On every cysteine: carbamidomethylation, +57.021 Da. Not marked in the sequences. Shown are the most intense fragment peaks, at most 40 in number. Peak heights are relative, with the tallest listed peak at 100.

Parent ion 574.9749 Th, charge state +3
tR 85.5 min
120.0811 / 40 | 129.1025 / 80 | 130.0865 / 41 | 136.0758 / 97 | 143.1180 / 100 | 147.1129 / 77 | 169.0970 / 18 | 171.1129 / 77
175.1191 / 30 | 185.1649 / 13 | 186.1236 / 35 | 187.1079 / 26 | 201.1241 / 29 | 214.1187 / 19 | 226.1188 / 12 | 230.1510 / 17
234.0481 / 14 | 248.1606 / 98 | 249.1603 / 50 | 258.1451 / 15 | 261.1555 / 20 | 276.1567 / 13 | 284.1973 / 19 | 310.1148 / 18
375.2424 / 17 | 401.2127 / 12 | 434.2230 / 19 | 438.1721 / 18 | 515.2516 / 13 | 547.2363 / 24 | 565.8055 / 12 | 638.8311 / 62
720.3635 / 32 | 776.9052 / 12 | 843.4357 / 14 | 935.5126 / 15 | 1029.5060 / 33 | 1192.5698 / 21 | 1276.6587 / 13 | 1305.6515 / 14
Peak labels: y1 (147.1129); y2 (248.1606); y4 (434.2230); y11 (1276.6587); y11²⁺ (638.8311); y12²⁺ (720.3635); y13²⁺ (776.9052); b2 (171.1129); b3 (284.1973); y1-H2O (129.1025); y1-NH3 (130.0865); y2-H2O (230.1510); a2 (143.1180); imm Y (136.0758)
Plausible peptides:
1. AVIYPTRPLYDADTK 90%
Modifications: none
Theoretical neutral mass: 1721.8988 Da
Precursor error: +2.3 ppm
Share of listed intensity explained: 58%
Backbone bonds with an ion: 6 of 14
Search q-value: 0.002
Protein's organism: Caenorhabditis elegans
Observed mass: 1721.903 Da
Residues whose order the peaks leave open: A1-V2, P5-D11, A12-D13

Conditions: Species listed for the study: Caenorhabditis elegans and Homo sapiens. Enzyme: trypsin. Fragment spectra were generated by HCD and measured on Q Exactive HF.